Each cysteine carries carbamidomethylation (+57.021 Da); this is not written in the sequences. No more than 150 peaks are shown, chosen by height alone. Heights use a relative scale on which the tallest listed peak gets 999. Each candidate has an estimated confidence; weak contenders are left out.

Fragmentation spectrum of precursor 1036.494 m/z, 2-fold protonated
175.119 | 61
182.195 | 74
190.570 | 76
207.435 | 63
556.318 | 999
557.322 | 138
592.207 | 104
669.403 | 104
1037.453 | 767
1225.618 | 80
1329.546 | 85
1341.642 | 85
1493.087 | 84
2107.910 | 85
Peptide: GNEFGQVDQQGNELPGLNR (confidence 0.60); alternatively none of these (confidence 0.40)
Fragment ions:
* 556.32 = y(5)
* 557.32 = y(5) 13C
* 669.40 = y(6)
* 1225.62 = y(11)
* 175.12 = y(1)

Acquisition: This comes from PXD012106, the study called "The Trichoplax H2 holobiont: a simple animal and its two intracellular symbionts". Species of origin: Trichoplax sp. H2. Conditions of this sample: material: whole animals. Proteolytic enzyme: trypsin. The instrument in this experiment was Q Exactive; ions were fragmented by HCD.